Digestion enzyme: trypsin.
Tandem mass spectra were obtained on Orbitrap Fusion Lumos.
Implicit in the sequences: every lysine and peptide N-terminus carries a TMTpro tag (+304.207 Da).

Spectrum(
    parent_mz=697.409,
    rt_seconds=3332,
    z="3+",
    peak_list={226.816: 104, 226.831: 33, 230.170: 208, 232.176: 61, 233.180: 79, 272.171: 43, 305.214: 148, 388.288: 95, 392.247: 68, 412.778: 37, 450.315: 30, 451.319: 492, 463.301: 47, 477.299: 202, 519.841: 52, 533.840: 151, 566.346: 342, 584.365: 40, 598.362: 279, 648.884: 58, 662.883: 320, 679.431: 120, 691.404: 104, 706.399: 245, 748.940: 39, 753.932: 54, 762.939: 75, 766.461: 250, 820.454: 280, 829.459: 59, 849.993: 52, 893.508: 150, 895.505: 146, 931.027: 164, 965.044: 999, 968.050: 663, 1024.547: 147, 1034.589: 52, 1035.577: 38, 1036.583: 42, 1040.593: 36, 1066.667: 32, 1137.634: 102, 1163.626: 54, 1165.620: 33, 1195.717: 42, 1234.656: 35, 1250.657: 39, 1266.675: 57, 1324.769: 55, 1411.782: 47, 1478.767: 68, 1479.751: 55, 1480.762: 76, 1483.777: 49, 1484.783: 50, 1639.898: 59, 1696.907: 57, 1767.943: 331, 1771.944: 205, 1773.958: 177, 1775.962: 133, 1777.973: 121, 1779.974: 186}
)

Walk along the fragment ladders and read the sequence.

Precursor at m/z 697.409 and 3+, hence neutral mass 2089.205 Da.

y fragments, read from the C-terminus, starting with one water and one proton (19.018):
y1 451.319: +432.301 = K(+304.21)
y2 566.346: +115.027 = D
y3 679.431: +113.085 = L/I
y4 766.461: +87.030 = S
y5 895.505: +129.044 = E
y6 1024.547: +129.042 = E
y7 1137.634: +113.087 = L/I
y8 1266.675: +129.041 = E
From the last y ion up to MH+: 823.54 = a gap that fits K(+304.21) + S, after taking off the terminal +304.21 (order open)

b ions, from the N-terminus, starting at a proton (1.007):
b1 392.247: +391.240 = S with the terminal +304.21
b? 1066.667: +674.420 = a gap that this step does not resolve
b? 1195.717: +129.050 = E
b? 1324.769: +129.052 = E
b? 1411.782: +87.013 = S
b? 1639.898: +228.116 = a gap that fits D + L/I, or E + V (order open)
From the final b ion to the whole peptide (MH+ minus water): 432.30 = K(+304.21)

Between the cleavages of b 392.247 and y 1266.675, by the precursor mass: 432.30 = K(+304.21)

Spectrum assigned to SKELEESIDK (calc. 2089.209 Da). The masses do not tell L from I, so that choice is not read from the ladders.

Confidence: 99%
Peak assignments:
whole tag 305.21
b1 392.25
b2(2+) 412.78
y1 451.32
b3(2+) 477.30
b4(2+) 533.84
y2 566.35
b5(2+) 598.36
b6(2+) 662.88
y3 679.43
p-H2O(3+) 691.40
b7(2+) 706.40
b8-H2O(2+) 753.93
b8(2+) 762.94
y4 766.46
b9(2+) 820.45
y9(2+) 849.99
y5 895.51
y6 1024.55
b4 1066.67
y7 1137.63
b5 1195.72
y8 1266.68
b6 1324.77
b7 1411.78
b9 1639.90